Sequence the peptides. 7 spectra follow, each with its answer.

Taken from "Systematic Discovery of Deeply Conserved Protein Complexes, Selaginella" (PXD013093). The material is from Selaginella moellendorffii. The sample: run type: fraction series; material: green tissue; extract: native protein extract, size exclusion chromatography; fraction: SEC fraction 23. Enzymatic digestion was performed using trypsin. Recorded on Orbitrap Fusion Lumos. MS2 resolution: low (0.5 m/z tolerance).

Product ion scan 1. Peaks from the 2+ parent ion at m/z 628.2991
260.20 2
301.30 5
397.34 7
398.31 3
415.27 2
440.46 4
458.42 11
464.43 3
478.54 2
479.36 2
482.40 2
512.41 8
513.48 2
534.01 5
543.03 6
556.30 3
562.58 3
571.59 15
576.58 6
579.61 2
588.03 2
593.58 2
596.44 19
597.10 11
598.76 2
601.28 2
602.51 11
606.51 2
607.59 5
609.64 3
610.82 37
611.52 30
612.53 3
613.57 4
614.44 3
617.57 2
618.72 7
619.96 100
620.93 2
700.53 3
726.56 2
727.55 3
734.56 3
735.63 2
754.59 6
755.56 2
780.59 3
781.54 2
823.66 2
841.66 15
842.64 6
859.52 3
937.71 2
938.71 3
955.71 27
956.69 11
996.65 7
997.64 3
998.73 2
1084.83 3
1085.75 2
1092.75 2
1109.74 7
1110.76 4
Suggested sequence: NGENSELDHLK, probability 99%
Ion assignments:
260.20 2 unknown
301.30 5 b_3
397.34 7 unknown
398.31 3 unknown
415.27 2 unknown
440.46 4 unknown
458.42 11 unknown
464.43 3 unknown
478.54 2 unknown
479.36 2 unknown
482.40 2 unknown
512.41 8 y_4
513.48 2 y_4 isotope
534.01 5 unknown
543.03 6 y_9++
556.30 3 unknown
562.58 3 unknown
571.59 15 y_10++
576.58 6 unknown
579.61 2 unknown
588.03 2 unknown
593.58 2 unknown
596.44 19 unknown
597.10 11 unknown
598.76 2 unknown
601.28 2 unknown
602.51 11 unknown
606.51 2 unknown
607.59 5 y_5-H2O
609.64 3 unknown
610.82 37 unknown
611.52 30 unknown
612.53 3 unknown
613.57 4 unknown
614.44 3 unknown
617.57 2 unknown
618.72 7 unknown
619.96 100 unknown
620.93 2 unknown
700.53 3 unknown
726.56 2 b_7-H2O
727.55 3 b_7-NH3
734.56 3 unknown
735.63 2 unknown
754.59 6 y_6
755.56 2 y_6 isotope
780.59 3 unknown
781.54 2 unknown
823.66 2 y_7-H2O
841.66 15 y_7
842.64 6 unknown
859.52 3 b_8
937.71 2 y_8-H2O
938.71 3 y_8-NH3
955.71 27 y_8
956.69 11 y_8 isotope
996.65 7 b_9
997.64 3 b_9 isotope
998.73 2 unknown
1084.83 3 y_9
1085.75 2 y_9 isotope
1092.75 2 unknown
1109.74 7 b_10
1110.76 4 b_10 isotope

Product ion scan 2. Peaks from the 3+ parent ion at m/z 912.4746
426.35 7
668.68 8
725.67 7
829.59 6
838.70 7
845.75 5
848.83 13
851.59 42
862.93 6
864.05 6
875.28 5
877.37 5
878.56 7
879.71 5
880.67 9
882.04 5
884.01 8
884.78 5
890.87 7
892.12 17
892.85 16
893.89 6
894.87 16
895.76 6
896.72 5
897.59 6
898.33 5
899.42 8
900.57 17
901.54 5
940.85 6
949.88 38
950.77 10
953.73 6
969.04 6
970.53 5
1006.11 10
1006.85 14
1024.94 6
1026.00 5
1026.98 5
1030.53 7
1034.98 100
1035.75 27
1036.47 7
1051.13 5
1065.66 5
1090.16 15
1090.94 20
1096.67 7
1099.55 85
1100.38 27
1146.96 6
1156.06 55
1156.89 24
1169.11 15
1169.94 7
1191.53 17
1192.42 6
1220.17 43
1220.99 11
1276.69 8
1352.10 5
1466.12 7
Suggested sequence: LALGAIEGIDSPLDILNDLSTDHTNK, probability 90%
Ion assignments:
426.35 7 b_5
668.68 8 unknown
725.67 7 unknown
829.59 6 unknown
838.70 7 b_9
845.75 5 unknown
848.83 13 y_15++
851.59 42 y_24+++
862.93 6 unknown
864.05 6 unknown
875.28 5 unknown
877.37 5 unknown
878.56 7 unknown
879.71 5 unknown
880.67 9 unknown
882.04 5 unknown
884.01 8 unknown
884.78 5 unknown
890.87 7 unknown
892.12 17 y_16++
892.85 16 unknown
893.89 6 unknown
894.87 16 unknown
895.76 6 unknown
896.72 5 unknown
897.59 6 unknown
898.33 5 unknown
899.42 8 unknown
900.57 17 unknown
901.54 5 unknown
940.85 6 unknown
949.88 38 y_17++
950.77 10 unknown
953.73 6 b_10
969.04 6 unknown
970.53 5 unknown
1006.11 10 y_18++
1006.85 14 unknown
1024.94 6 unknown
1026.00 5 unknown
1026.98 5 unknown
1030.53 7 y_9
1034.98 100 y_19++
1035.75 27 unknown
1036.47 7 unknown
1051.13 5 unknown
1065.66 5 unknown
1090.16 15 y_20-H2O++
1090.94 20 unknown
1096.67 7 unknown
1099.55 85 unknown
1100.38 27 unknown
1146.96 6 unknown
1156.06 55 y_21++
1156.89 24 unknown
1169.11 15 unknown
1169.94 7 unknown
1191.53 17 y_22++
1192.42 6 unknown
1220.17 43 unknown
1220.99 11 unknown
1276.69 8 unknown
1352.10 5 unknown
1466.12 7 unknown

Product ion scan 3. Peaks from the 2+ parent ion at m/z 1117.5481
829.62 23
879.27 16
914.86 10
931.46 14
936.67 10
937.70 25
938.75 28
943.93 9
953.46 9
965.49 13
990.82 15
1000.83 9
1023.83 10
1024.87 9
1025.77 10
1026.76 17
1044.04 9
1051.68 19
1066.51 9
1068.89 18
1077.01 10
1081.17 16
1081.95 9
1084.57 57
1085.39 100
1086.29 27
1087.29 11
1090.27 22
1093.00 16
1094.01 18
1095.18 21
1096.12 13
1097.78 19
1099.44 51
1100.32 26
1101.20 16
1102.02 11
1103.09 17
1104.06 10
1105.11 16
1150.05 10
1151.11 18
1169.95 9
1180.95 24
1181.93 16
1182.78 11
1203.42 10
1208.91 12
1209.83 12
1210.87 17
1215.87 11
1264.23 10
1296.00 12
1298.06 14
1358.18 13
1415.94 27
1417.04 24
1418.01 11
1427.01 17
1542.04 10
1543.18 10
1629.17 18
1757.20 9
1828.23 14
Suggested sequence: FSATAGASDEKYEVELELFK, probability 90%
Ion assignments:
829.62 23 unknown
879.27 16 y_15++
914.86 10 y_16++ or b_17++
931.46 14 unknown
936.67 10 unknown
937.70 25 b_10
938.75 28 unknown
943.93 9 unknown
953.46 9 unknown
965.49 13 unknown
990.82 15 unknown
1000.83 9 y_18++
1023.83 10 unknown
1024.87 9 unknown
1025.77 10 unknown
1026.76 17 unknown
1044.04 9 unknown
1051.68 19 unknown
1066.51 9 unknown
1068.89 18 unknown
1077.01 10 unknown
1081.17 16 unknown
1081.95 9 unknown
1084.57 57 unknown
1085.39 100 unknown
1086.29 27 unknown
1087.29 11 unknown
1090.27 22 unknown
1093.00 16 unknown
1094.01 18 unknown
1095.18 21 unknown
1096.12 13 unknown
1097.78 19 unknown
1099.44 51 unknown
1100.32 26 unknown
1101.20 16 unknown
1102.02 11 unknown
1103.09 17 unknown
1104.06 10 unknown
1105.11 16 unknown
1150.05 10 unknown
1151.11 18 unknown
1169.95 9 y_9
1180.95 24 unknown
1181.93 16 unknown
1182.78 11 unknown
1203.42 10 unknown
1208.91 12 unknown
1209.83 12 unknown
1210.87 17 b_12-H2O
1215.87 11 unknown
1264.23 10 unknown
1296.00 12 unknown
1298.06 14 y_10
1358.18 13 unknown
1415.94 27 unknown
1417.04 24 unknown
1418.01 11 unknown
1427.01 17 y_11
1542.04 10 y_12
1543.18 10 y_12 isotope
1629.17 18 y_13
1757.20 9 y_15
1828.23 14 y_16

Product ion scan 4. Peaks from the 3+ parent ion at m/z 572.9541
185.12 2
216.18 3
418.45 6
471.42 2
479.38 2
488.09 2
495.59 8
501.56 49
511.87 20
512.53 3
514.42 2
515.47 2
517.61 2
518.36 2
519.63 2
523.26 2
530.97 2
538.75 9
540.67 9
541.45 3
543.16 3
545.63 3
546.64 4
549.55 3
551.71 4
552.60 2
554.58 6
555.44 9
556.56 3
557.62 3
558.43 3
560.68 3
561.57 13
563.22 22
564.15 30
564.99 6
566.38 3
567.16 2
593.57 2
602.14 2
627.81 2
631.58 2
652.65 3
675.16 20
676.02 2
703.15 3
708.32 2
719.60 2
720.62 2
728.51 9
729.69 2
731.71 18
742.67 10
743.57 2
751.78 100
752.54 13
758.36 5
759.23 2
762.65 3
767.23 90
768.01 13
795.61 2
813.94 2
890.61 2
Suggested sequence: AIAISHPHYYSTNSR, probability 99%
Ion assignments:
185.12 2 b_2
216.18 3 unknown
418.45 6 unknown
471.42 2 unknown
479.38 2 unknown
488.09 2 unknown
495.59 8 unknown
501.56 49 unknown
511.87 20 y_13+++
512.53 3 unknown
514.42 2 unknown
515.47 2 unknown
517.61 2 unknown
518.36 2 unknown
519.63 2 unknown
523.26 2 unknown
530.97 2 unknown
538.75 9 unknown
540.67 9 unknown
541.45 3 unknown
543.16 3 unknown
545.63 3 unknown
546.64 4 unknown
549.55 3 unknown
551.71 4 unknown
552.60 2 unknown
554.58 6 unknown
555.44 9 unknown
556.56 3 unknown
557.62 3 unknown
558.43 3 unknown
560.68 3 unknown
561.57 13 unknown
563.22 22 y_9++
564.15 30 y_5
564.99 6 y_5 isotope
566.38 3 unknown
567.16 2 unknown
593.57 2 unknown
602.14 2 unknown
627.81 2 unknown
631.58 2 unknown
652.65 3 unknown
675.16 20 y_11++
676.02 2 unknown
703.15 3 unknown
708.32 2 unknown
719.60 2 unknown
720.62 2 unknown
728.51 9 b_13++
729.69 2 unknown
731.71 18 y_12++
742.67 10 unknown
743.57 2 unknown
751.78 100 unknown
752.54 13 unknown
758.36 5 unknown
759.23 2 unknown
762.65 3 unknown
767.23 90 y_13++
768.01 13 unknown
795.61 2 unknown
813.94 2 unknown
890.61 2 unknown

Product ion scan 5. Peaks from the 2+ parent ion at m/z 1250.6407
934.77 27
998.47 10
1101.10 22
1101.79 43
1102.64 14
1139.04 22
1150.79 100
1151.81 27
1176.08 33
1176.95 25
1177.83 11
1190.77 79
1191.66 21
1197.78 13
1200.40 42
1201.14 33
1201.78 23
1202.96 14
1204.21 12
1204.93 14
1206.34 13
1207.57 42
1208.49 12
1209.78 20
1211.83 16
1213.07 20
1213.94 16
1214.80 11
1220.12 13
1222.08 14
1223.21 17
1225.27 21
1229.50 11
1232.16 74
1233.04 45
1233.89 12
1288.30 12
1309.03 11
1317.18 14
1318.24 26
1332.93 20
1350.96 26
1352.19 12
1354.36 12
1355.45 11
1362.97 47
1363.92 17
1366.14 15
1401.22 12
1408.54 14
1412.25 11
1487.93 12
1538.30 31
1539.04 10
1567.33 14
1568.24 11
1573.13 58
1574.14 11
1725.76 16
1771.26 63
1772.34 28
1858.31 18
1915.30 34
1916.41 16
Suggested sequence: NAISSLGSPTPILVSEGANTMDIGR, probability 90%
Ion assignments:
934.77 27 y_9
998.47 10 unknown
1101.10 22 unknown
1101.79 43 y_22++
1102.64 14 unknown
1139.04 22 b_12
1150.79 100 y_11
1151.81 27 y_11 isotope
1176.08 33 unknown
1176.95 25 unknown
1177.83 11 unknown
1190.77 79 unknown
1191.66 21 unknown
1197.78 13 unknown
1200.40 42 unknown
1201.14 33 unknown
1201.78 23 unknown
1202.96 14 unknown
1204.21 12 unknown
1204.93 14 unknown
1206.34 13 unknown
1207.57 42 unknown
1208.49 12 unknown
1209.78 20 unknown
1211.83 16 unknown
1213.07 20 unknown
1213.94 16 unknown
1214.80 11 unknown
1220.12 13 unknown
1222.08 14 unknown
1223.21 17 unknown
1225.27 21 unknown
1229.50 11 unknown
1232.16 74 unknown
1233.04 45 unknown
1233.89 12 unknown
1288.30 12 unknown
1309.03 11 unknown
1317.18 14 unknown
1318.24 26 unknown
1332.93 20 unknown
1350.96 26 b_14
1352.19 12 unknown
1354.36 12 unknown
1355.45 11 unknown
1362.97 47 y_13
1363.92 17 y_13 isotope
1366.14 15 unknown
1401.22 12 unknown
1408.54 14 unknown
1412.25 11 unknown
1487.93 12 unknown
1538.30 31 unknown
1539.04 10 unknown
1567.33 14 unknown
1568.24 11 unknown
1573.13 58 y_15
1574.14 11 y_15 isotope
1725.76 16 unknown
1771.26 63 y_17
1772.34 28 y_17 isotope
1858.31 18 y_18
1915.30 34 y_19
1916.41 16 y_19 isotope

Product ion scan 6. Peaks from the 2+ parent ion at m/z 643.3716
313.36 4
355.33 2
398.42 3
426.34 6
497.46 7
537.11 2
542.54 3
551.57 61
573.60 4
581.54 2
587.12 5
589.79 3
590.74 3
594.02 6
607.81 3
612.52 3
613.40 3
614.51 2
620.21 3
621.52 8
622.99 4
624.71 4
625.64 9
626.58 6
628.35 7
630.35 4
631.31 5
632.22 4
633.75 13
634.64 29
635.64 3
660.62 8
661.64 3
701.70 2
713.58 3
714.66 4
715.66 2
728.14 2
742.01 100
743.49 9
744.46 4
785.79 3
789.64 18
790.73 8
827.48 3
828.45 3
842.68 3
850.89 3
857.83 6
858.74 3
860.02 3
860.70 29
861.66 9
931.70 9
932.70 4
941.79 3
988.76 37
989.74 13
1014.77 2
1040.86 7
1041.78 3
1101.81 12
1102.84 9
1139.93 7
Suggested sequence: LAIGAAESDLVVK, probability 99%
Ion assignments:
313.36 4 unknown
355.33 2 unknown
398.42 3 a_5
426.34 6 unknown
497.46 7 b_6
537.11 2 unknown
542.54 3 unknown
551.57 61 y_11++
573.60 4 y_5
581.54 2 unknown
587.12 5 unknown
589.79 3 unknown
590.74 3 unknown
594.02 6 unknown
607.81 3 unknown
612.52 3 unknown
613.40 3 unknown
614.51 2 unknown
620.21 3 unknown
621.52 8 unknown
622.99 4 unknown
624.71 4 unknown
625.64 9 unknown
626.58 6 b_7
628.35 7 unknown
630.35 4 unknown
631.31 5 unknown
632.22 4 unknown
633.75 13 unknown
634.64 29 precursor-H2O++
635.64 3 unknown
660.62 8 y_6
661.64 3 y_6 isotope
701.70 2 unknown
713.58 3 b_8
714.66 4 unknown
715.66 2 unknown
728.14 2 unknown
742.01 100 unknown
743.49 9 unknown
744.46 4 unknown
785.79 3 unknown
789.64 18 y_7
790.73 8 y_7 isotope
827.48 3 unknown
828.45 3 unknown
842.68 3 y_8-H2O
850.89 3 unknown
857.83 6 unknown
858.74 3 unknown
860.02 3 unknown
860.70 29 y_8
861.66 9 y_8 isotope
931.70 9 y_9
932.70 4 y_9 isotope
941.79 3 b_10
988.76 37 y_10
989.74 13 y_10 isotope
1014.77 2 unknown
1040.86 7 b_11
1041.78 3 b_11 isotope
1101.81 12 y_11
1102.84 9 y_11 isotope
1139.93 7 b_12

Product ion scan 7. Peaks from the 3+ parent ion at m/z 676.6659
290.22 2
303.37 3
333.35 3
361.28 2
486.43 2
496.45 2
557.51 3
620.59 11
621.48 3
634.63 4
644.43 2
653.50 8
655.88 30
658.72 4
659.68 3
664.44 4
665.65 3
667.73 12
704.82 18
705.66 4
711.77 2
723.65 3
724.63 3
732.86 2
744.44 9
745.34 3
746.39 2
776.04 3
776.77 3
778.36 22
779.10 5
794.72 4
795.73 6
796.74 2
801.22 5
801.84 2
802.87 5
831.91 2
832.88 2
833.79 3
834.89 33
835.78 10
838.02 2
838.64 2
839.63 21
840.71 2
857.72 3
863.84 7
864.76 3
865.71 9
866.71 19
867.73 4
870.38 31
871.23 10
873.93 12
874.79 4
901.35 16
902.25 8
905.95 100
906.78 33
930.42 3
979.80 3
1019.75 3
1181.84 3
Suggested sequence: AM[Oxidation]AALM[Oxidation]PIFQFYGHDKR, probability 90%
Ion assignments:
290.22 2 b_3
303.37 3 y_2
333.35 3 unknown
361.28 2 b_4
486.43 2 unknown
496.45 2 unknown
557.51 3 unknown
620.59 11 unknown
621.48 3 unknown
634.63 4 unknown
644.43 2 unknown
653.50 8 unknown
655.88 30 y_10++
658.72 4 unknown
659.68 3 unknown
664.44 4 unknown
665.65 3 unknown
667.73 12 unknown
704.82 18 y_11++
705.66 4 unknown
711.77 2 unknown
723.65 3 unknown
724.63 3 unknown
732.86 2 unknown
744.44 9 unknown
745.34 3 unknown
746.39 2 unknown
776.04 3 unknown
776.77 3 unknown
778.36 22 y_12++
779.10 5 unknown
794.72 4 unknown
795.73 6 unknown
796.74 2 unknown
801.22 5 unknown
801.84 2 unknown
802.87 5 unknown
831.91 2 unknown
832.88 2 unknown
833.79 3 unknown
834.89 33 y_13++
835.78 10 unknown
838.02 2 unknown
838.64 2 unknown
839.63 21 unknown
840.71 2 unknown
857.72 3 unknown
863.84 7 unknown
864.76 3 unknown
865.71 9 unknown
866.71 19 unknown
867.73 4 unknown
870.38 31 y_14++
871.23 10 unknown
873.93 12 unknown
874.79 4 unknown
901.35 16 unknown
902.25 8 unknown
905.95 100 y_15++
906.78 33 unknown
930.42 3 unknown
979.80 3 unknown
1019.75 3 unknown
1181.84 3 unknown